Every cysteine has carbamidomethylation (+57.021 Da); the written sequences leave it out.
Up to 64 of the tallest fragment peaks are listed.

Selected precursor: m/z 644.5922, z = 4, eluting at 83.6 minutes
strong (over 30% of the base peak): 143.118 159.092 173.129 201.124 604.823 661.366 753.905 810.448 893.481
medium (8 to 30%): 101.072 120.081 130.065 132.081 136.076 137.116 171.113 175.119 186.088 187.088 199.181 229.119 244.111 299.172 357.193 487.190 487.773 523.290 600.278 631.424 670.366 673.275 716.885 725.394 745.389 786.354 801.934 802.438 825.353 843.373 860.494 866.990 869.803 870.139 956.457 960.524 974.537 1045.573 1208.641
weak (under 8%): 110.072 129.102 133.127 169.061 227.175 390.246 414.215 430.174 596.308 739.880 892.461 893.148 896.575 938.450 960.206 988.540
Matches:
  GLWGGEGWILGQIYANNDKLSKR | near certain
Formula: C117H179N33O33 | Monoisotopic mass: 2574.3343 Da | Bonds covered: 16 of 22 | Protein's organism: Homo sapiens | Observed mass: 2574.340 Da | Order not fixed by the main ion series: G1-L2, G5-E6, G7-W8, N17-D18, K19-L20, S21-K22
Annotated peaks:
159.092	immonium W
753.905	y13^2
201.124	internal LS
604.823	y10^2
810.448	y14^2
143.118	a2
173.129	internal LS-28
661.366	y11^2
866.990	y15^2
186.088	internal GQ
523.290	y9^2
136.076	immonium Y
299.172	internal LGQ
745.389	y13-17^2
1208.641	y10
974.537	y8
716.885	y12-17^2
725.394	y12^2
171.113	b2
175.119	y1
1045.573	y9
843.373	b8
956.457	b9
101.072	immonium Q
357.193	b3
199.181	internal IL-28
802.438	y14-17^2 isotope
631.424	y5
600.278	b6
860.494	y7
487.773	y8^2
801.934	y14-17^2
938.450	b9-18
988.540	y17^2
390.246	y3
430.174	internal WGGE
414.215	b4
596.308	y10-17^2
227.175	internal IL

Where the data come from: The specimen is from Homo sapiens. Proteins were cut into peptides with trypsin. The data were collected using HCD fragmentation.